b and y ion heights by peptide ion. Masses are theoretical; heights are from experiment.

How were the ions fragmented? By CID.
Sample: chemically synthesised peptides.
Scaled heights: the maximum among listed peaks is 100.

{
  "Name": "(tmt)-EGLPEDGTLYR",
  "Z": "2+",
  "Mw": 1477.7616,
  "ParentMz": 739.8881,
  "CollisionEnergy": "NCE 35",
  "x": [338.182, 359.213, 416.234, 451.266, 475.733, 529.318, 609.336, 626.371, 724.362, 755.414, 870.441, 927.462, 950.458, 1028.510, 1063.542, 1120.563, 1141.594, 1304.657],
  "rel": [1, 9, 13, 1, 2, 36, 100, 1, 14, 10, 90, 2, 44, 6, 3, 15, 8, 7],
  "annotation": ["y(2)", "b(1)", "b(2)", "y(3)", "y(8)++", "b(3)", "y(5)", "b(4)", "y(6)", "b(5)", "b(6)", "b(7)", "y(8)", "b(8)", "y(9)", "y(10)", "b(9)", "b(10)"]
}

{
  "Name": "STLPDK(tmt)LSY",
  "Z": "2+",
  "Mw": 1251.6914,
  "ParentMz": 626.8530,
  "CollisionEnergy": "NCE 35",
  "x": [269.113, 302.171, 382.197, 427.745, 436.258, 476.271, 492.800, 514.251, 532.813, 536.316, 583.337, 739.455, 854.482, 871.509, 951.535, 984.593, 1064.619, 1071.625],
  "rel": [8, 3, 5, 2, 2, 100, 19, 5, 57, 66, 4, 3, 3, 11, 42, 17, 2, 2],
  "annotation": ["y(2)", "b(3)", "y(3)", "y(5)++", "b(6)++", "y(6)++", "b(7)++", "b(5)", "y(7)++", "b(8)++", "y(8)++", "y(4)", "y(5)", "b(6)", "y(6)", "b(7)", "y(7)", "b(8)"]
}

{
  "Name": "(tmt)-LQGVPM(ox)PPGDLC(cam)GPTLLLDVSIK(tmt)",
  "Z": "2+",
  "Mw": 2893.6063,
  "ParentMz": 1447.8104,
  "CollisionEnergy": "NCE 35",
  "x": [471.313, 489.360, 528.334, 576.392, 627.403, 675.460, 724.456, 790.487, 871.491, 903.571, 964.042, 968.544, 1012.569, 1016.655, 1065.596, 1086.086, 1122.618, 1129.739, 1134.613, 1212.658, 1230.787, 1237.645, 1276.687, 1327.840, 1350.729, 1384.861, 1510.760, 1544.892, 1567.781, 1657.976, 1830.024, 1878.965, 1927.077, 1992.050],
  "rel": [15, 5, 50, 25, 100, 55, 5, 30, 35, 15, 5, 5, 85, 30, 10, 10, 10, 15, 35, 5, 10, 40, 5, 20, 15, 40, 5, 15, 10, 75, 15, 5, 10, 10],
  "annotation": ["b(2)", "y(2)", "b(3)", "y(3)", "b(4)", "y(4)", "b(5)", "y(5)", "b(6)", "y(6)", "y(16)++", "b(7)", "y(17)++", "y(7)", "b(8)", "y(18)++", "b(9)", "y(8)", "y(19)++", "y(21)++", "y(9)", "b(10)", "y(22)++", "y(10)", "b(11)", "y(11)", "b(12)", "y(12)", "b(13)", "y(13)", "y(15)", "b(16)", "y(16)", "b(17)"]
}

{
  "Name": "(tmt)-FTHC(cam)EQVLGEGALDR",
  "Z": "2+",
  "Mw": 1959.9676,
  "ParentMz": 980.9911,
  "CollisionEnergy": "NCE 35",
  "x": [290.146, 359.180, 377.239, 403.230, 465.256, 474.267, 478.286, 531.289, 566.276, 615.345, 622.818, 651.329, 660.331, 673.822, 715.850, 717.353, 742.352, 744.361, 775.376, 779.880, 792.875, 830.437, 836.422, 893.935, 904.418, 929.505, 1032.477, 1057.564, 1131.545, 1186.606, 1244.630, 1301.651, 1346.637, 1430.694, 1483.696, 1487.715, 1558.752, 1584.744, 1786.863],
  "rel": [1, 1, 43, 5, 2, 4, 46, 92, 22, 45, 4, 18, 13, 3, 6, 90, 14, 27, 27, 10, 15, 80, 7, 29, 100, 33, 55, 56, 72, 38, 74, 23, 78, 65, 43, 6, 10, 38, 84],
  "annotation": ["y(2)", "y(7)++", "b(1)", "y(3)", "y(9)++", "y(4)", "b(2)", "y(5)", "b(7)++", "b(3)", "b(8)++", "b(9)++", "y(6)", "y(12)++", "b(10)++", "y(7)", "y(13)++", "b(11)++", "b(4)", "b(12)++", "y(14)++", "y(8)", "b(13)++", "b(14)++", "b(5)", "y(9)", "b(6)", "y(10)", "b(7)", "y(11)", "b(8)", "b(9)", "y(12)", "b(10)", "y(13)", "b(11)", "b(12)", "y(14)", "b(14)"]
}

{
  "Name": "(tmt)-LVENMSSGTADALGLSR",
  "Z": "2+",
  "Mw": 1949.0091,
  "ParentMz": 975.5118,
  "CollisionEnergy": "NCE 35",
  "x": [343.254, 375.235, 432.257, 442.323, 545.341, 571.365, 616.378, 633.311, 685.408, 690.333, 731.405, 754.854, 802.442, 804.388, 816.449, 903.481, 960.511, 990.513, 1047.534, 1134.575, 1148.582, 1219.619, 1265.615, 1334.646, 1379.658, 1405.683, 1508.701, 1518.767, 1575.789, 1607.769, 1688.873, 1775.905],
  "rel": [26, 2, 8, 17, 5, 23, 100, 2, 21, 3, 11, 3, 8, 6, 26, 24, 18, 9, 18, 29, 6, 8, 11, 80, 26, 11, 24, 12, 8, 29, 3, 11],
  "annotation": ["b(1)", "y(3)", "y(4)", "b(2)", "y(5)", "b(3)", "y(6)", "y(13)++", "b(4)", "y(14)++", "y(7)", "y(15)++", "y(8)", "y(16)++", "b(5)", "b(6)", "y(10)", "b(7)", "b(8)", "y(12)", "b(9)", "b(10)", "y(13)", "b(11)", "y(14)", "b(12)", "y(15)", "b(13)", "b(14)", "y(16)", "b(15)", "b(16)"]
}

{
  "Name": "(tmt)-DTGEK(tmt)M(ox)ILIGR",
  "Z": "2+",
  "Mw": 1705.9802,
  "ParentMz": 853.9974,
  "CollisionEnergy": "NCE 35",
  "x": [345.224, 446.245, 458.309, 503.266, 538.347, 571.393, 625.347, 631.379, 632.309, 681.889, 718.428, 738.431, 766.942, 989.567, 1075.686, 1136.602, 1249.686, 1261.750, 1362.770, 1475.854, 1532.876],
  "rel": [9, 2, 3, 1, 5, 3, 1, 2, 12, 100, 1, 5, 6, 3, 6, 1, 2, 2, 7, 3, 3],
  "annotation": ["y(3)", "b(2)", "y(4)", "b(3)", "y(7)++", "y(5)", "b(7)++", "y(9)++", "b(4)", "b(8)++", "y(6)", "b(9)++", "b(10)++", "b(5)", "y(7)", "b(6)", "b(7)", "y(9)", "b(8)", "b(9)", "b(10)"]
}

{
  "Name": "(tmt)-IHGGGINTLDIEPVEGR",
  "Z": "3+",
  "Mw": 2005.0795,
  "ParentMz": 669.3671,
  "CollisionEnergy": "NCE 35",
  "x": [232.140, 279.156, 326.192, 343.254, 361.183, 382.734, 439.756, 460.251, 480.313, 490.280, 514.275, 546.822, 557.304, 594.356, 604.335, 621.820, 651.378, 660.877, 686.347, 725.399, 764.462, 773.925, 799.431, 823.459, 878.505, 887.980, 914.458, 916.491, 979.552, 1027.542, 1128.589, 1207.663, 1242.632],
  "rel": [4, 2, 5, 2, 2, 6, 24, 2, 5, 38, 1, 22, 67, 1, 70, 3, 2, 27, 40, 100, 11, 3, 23, 2, 3, 10, 63, 6, 1, 10, 4, 1, 2],
  "annotation": ["y(2)", "y(5)++", "b(5)++", "b(1)", "y(3)", "b(6)++", "b(7)++", "y(4)", "b(2)", "b(8)++", "y(9)++", "b(9)++", "y(5)", "b(4)", "b(10)++", "y(11)++", "b(5)", "b(11)++", "y(6)", "b(12)++", "b(6)", "b(13)++", "y(7)", "b(14)++", "b(7)", "b(15)++", "y(8)", "b(16)++", "b(8)", "y(9)", "y(10)", "b(10)", "y(11)"]
}

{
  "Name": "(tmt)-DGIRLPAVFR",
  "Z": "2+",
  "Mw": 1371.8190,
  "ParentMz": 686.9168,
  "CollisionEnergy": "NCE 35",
  "x": [322.187, 345.197, 476.793, 515.303, 526.327, 589.346, 599.861, 671.404, 702.430, 784.488, 1028.636, 1051.646, 1198.715],
  "rel": [1, 5, 1, 100, 2, 7, 6, 4, 6, 1, 4, 2, 8],
  "annotation": ["y(2)", "b(1)", "b(7)++", "b(3)", "b(8)++", "y(5)", "b(9)++", "b(4)", "y(6)", "b(5)", "y(9)", "b(8)", "b(9)"]
}

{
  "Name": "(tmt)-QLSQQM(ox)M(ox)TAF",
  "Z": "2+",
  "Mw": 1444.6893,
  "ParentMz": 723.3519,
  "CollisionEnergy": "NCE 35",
  "x": [358.229, 471.313, 558.345, 632.242, 686.403, 760.300, 814.462, 888.359, 961.497, 975.391, 1108.533],
  "rel": [2, 6, 3, 100, 3, 2, 4, 1, 3, 2, 2],
  "annotation": ["b(1)", "b(2)", "b(3)", "y(5)", "b(4)", "y(6)", "b(5)", "y(7)", "b(6)", "y(8)", "b(7)"]
}

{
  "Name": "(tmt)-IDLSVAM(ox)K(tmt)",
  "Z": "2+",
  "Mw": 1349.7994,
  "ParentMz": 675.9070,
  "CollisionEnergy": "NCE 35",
  "x": [343.254, 376.276, 447.270, 458.281, 523.311, 571.365, 594.348, 658.397, 693.417, 757.466, 780.449, 828.503, 893.533, 975.538, 1008.560],
  "rel": [21, 15, 1, 100, 8, 23, 26, 23, 8, 25, 21, 18, 63, 6, 30],
  "annotation": ["b(1)", "y(1)", "y(6)++", "b(2)", "y(2)", "b(3)", "y(3)", "b(4)", "y(4)", "b(5)", "y(5)", "b(6)", "y(6)", "b(7)", "y(7)"]
}

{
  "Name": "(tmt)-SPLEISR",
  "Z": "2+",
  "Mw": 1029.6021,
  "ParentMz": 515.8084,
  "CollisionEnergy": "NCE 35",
  "x": [175.119, 262.151, 317.202, 357.711, 375.235, 414.255, 504.278, 527.339, 617.362, 656.382, 714.414, 769.466, 856.498],
  "rel": [17, 3, 35, 5, 55, 1, 3, 14, 2, 100, 62, 32, 26],
  "annotation": ["y(1)", "y(2)", "b(1)", "y(6)++", "y(3)", "b(2)", "y(4)", "b(3)", "y(5)", "b(4)", "y(6)", "b(5)", "b(6)"]
}

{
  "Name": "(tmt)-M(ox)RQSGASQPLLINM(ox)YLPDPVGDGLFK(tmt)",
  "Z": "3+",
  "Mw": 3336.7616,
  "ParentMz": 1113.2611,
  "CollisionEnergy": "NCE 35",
  "x": [376.276, 523.344, 531.313, 546.277, 637.353, 651.345, 693.450, 707.887, 764.429, 808.477, 821.451, 865.498, 876.456, 894.969, 905.966, 962.508, 963.488, 964.567, 976.500, 1019.050, 1033.042, 1061.619, 1075.592, 1081.569, 1124.118, 1139.082, 1176.646, 1187.609, 1237.143, 1273.699, 1301.683, 1323.167, 1351.678, 1386.783, 1408.220, 1414.767, 1481.754, 1527.851, 1549.846, 1696.882, 1810.925],
  "rel": [7, 7, 5, 2, 15, 7, 34, 10, 12, 5, 7, 20, 2, 5, 5, 10, 5, 2, 32, 17, 100, 100, 17, 20, 2, 88, 5, 2, 15, 93, 5, 37, 2, 12, 2, 5, 7, 12, 7, 2, 5],
  "annotation": ["y(1)", "y(2)", "y(8)++", "b(8)++", "y(10)++", "b(10)++", "y(4)", "b(11)++", "b(12)++", "y(5)", "b(13)++", "y(6)", "b(6)", "b(14)++", "y(14)++", "y(15)++", "b(7)", "y(7)", "b(15)++", "y(16)++", "b(16)++", "y(8)", "y(17)++", "b(17)++", "y(18)++", "b(18)++", "y(9)", "b(19)++", "b(20)++", "y(10)", "b(10)", "b(22)++", "b(23)++", "y(11)", "b(24)++", "b(11)", "b(25)++", "b(12)", "y(12)", "y(13)", "y(14)"]
}

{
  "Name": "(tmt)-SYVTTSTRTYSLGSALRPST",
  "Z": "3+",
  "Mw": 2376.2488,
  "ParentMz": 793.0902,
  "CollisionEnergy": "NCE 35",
  "x": [230.629, 287.171, 304.150, 317.202, 460.251, 480.266, 563.309, 573.336, 576.306, 579.334, 613.833, 626.830, 644.373, 680.382, 695.364, 704.881, 731.405, 738.880, 755.405, 781.429, 795.422, 798.921, 823.933, 849.444, 867.449, 868.461, 899.968, 901.510, 902.968, 949.503, 959.510, 969.509, 988.542, 1031.034, 1037.560, 1086.087, 1125.610, 1129.603, 1151.605, 1252.653],
  "rel": [12, 3, 12, 21, 9, 32, 50, 12, 6, 41, 15, 9, 18, 32, 24, 12, 71, 50, 24, 71, 6, 6, 29, 26, 74, 29, 44, 47, 79, 53, 100, 26, 44, 65, 15, 6, 6, 3, 29, 38],
  "annotation": ["y(4)++", "y(5)++", "y(3)", "b(1)", "y(4)", "b(2)", "b(8)++", "y(5)", "y(11)++", "b(3)", "b(9)++", "y(12)++", "y(6)", "b(4)", "b(10)++", "y(13)++", "y(7)", "b(11)++", "y(14)++", "b(5)", "b(12)++", "y(15)++", "b(13)++", "y(16)++", "b(14)++", "b(6)", "y(17)++", "y(9)", "b(15)++", "y(18)++", "b(16)++", "b(7)", "y(10)", "y(19)++", "b(17)++", "b(18)++", "b(8)", "b(19)++", "y(11)", "y(12)"]
}